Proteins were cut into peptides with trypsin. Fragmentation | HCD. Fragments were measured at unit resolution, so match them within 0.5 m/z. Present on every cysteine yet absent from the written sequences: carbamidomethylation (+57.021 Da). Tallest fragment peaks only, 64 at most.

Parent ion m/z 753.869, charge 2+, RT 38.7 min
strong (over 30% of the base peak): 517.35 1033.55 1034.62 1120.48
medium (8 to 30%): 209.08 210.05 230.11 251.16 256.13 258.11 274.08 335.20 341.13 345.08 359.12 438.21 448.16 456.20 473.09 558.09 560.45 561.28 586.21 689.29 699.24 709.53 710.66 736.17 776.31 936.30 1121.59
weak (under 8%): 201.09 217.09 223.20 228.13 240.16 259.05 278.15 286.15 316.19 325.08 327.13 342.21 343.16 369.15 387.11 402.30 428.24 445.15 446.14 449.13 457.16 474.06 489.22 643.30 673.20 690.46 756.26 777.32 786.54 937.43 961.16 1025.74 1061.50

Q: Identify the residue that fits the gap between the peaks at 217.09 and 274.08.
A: Peak-to-peak difference 56.99; matches glycine (G), residue mass 57.02.

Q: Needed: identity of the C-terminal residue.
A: K (lysine).

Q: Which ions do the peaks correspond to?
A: 278.15 (y2+ +MK), 335.20 (y3+ +G), 448.16 (y4+ +I), 689.29 (y7+ +GAI), 345.08 (y7++), 776.31 (y8+ +S), 936.30 (y9+ +C), 1033.55 (y10+ +P), 517.35 (y10++), 1120.48 (y11+ +S), 217.09 (b2+ +ES), 274.08 (b3+ +G), 387.11 (b4+ +L), 256.13 (b3-H2O+), 369.15 (b4-H2O+), 456.20 (b5-H2O+), 359.12 (a4+), 446.14 (a5+), 449.13 (y4+ M+1), 457.16 (b5-H2O+ M+1), 690.46 (y7+ M+1), 777.32 (y8+ M+1), 937.43 (y9+ M+1), 1034.62 (y10+ M+1), 1121.59 (y11+ M+1)

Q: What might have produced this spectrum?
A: ESGLSPCSGAIIGMK, probability 0.99